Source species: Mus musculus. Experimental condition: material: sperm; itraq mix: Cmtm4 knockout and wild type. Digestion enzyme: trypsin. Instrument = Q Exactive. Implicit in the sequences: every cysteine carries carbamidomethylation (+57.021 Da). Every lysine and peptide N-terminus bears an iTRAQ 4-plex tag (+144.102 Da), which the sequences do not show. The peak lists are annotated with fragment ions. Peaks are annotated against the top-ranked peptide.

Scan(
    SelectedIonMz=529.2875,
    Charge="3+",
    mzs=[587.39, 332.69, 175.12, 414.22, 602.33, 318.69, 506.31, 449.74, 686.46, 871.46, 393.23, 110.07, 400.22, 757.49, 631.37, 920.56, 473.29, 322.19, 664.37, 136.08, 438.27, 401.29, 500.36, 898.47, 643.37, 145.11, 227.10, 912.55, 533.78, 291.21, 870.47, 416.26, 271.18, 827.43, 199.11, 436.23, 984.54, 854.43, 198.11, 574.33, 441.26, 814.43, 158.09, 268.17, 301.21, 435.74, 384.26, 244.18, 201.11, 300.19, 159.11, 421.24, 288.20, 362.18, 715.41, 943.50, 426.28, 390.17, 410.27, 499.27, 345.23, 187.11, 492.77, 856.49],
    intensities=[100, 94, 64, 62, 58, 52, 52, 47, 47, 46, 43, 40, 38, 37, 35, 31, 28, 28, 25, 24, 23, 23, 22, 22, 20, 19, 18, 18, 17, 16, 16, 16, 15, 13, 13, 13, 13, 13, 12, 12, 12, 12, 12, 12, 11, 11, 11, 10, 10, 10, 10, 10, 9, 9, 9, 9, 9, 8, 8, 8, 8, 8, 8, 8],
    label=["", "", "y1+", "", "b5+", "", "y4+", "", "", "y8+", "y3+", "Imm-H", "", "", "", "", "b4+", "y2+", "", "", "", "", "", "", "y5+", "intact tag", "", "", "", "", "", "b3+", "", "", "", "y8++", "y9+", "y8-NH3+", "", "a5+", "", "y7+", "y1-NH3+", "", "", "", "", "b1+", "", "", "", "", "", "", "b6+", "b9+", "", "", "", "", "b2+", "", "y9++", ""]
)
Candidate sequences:
* VTAGELGGNHLAFR - 0.99
Modifications: only the fixed ones; Precursor error: -5.5 ppm; Intensity explained: 35%; Bonds covered: 12 of 13; Source protein: 3-oxoacyl-[acyl-carrier-protein] reductase (Cbr4, Q91VT4); Protein positions: 41-54; Organism: Mus musculus